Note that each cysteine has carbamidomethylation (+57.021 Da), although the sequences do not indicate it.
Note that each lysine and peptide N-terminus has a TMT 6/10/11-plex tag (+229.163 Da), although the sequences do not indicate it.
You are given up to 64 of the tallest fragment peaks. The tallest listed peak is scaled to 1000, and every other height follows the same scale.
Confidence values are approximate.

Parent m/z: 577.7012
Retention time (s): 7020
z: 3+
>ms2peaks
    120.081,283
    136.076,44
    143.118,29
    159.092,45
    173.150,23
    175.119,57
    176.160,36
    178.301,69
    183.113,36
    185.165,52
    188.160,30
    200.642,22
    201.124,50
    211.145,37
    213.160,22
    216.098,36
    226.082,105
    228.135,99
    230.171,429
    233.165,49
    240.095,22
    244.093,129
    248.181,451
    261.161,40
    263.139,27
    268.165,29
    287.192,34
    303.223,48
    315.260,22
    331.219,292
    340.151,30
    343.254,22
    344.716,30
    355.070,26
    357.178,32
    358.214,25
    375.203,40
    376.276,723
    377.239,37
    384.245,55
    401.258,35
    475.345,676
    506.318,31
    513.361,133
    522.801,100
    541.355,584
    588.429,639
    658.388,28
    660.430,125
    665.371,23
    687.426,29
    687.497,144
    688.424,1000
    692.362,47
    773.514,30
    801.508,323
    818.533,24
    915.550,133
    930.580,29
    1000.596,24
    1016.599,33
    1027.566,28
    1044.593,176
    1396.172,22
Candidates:
1) TPIFLNEVLVK | 99%
PTMs: only the fixed ones | Molecular formula: C77[13C]8H141N15[15N]2O20 | Calculated monoisotopic mass: 1730.0748 Da | Precursor error: +4.0 ppm | Bonds covered: 9 of 10 | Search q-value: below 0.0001 | Measured neutral mass: 1730.082 Da
Labelled peaks: 376.276 y1; 475.345 y2; 588.429 y3; 687.497 y4; 930.580 y6; 331.219 b1; 541.355 b3; 688.424 b4; 801.508 b5; 915.550 b6; 1044.593 b7; 1027.566 b7-NH3; 303.223 a1; 513.361 a3; 660.430 a4; 773.514 a5; 1016.599 a7; 185.165 VL-CO internal; 211.145 PI internal; 213.160 VL internal; 216.098 NE-CO internal; 226.082 NE-H2O internal; 228.135 LN internal; 233.165 IF-CO internal; 244.093 NE internal; 261.161 IF internal; 357.178 LNE internal; 358.214 PIF internal; 375.203 FLN internal; 120.081 imm F; 230.171 cleaved tag

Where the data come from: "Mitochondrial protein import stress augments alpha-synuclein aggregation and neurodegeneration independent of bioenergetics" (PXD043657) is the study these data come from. Sample organism: Mus musculus. The sample: material: spinal cord, Triton X-100 insoluble fraction; extract: 0.5% Triton X-100 insoluble fraction. Cleavage enzyme: trypsin. The peptides were measured on Orbitrap Fusion Lumos.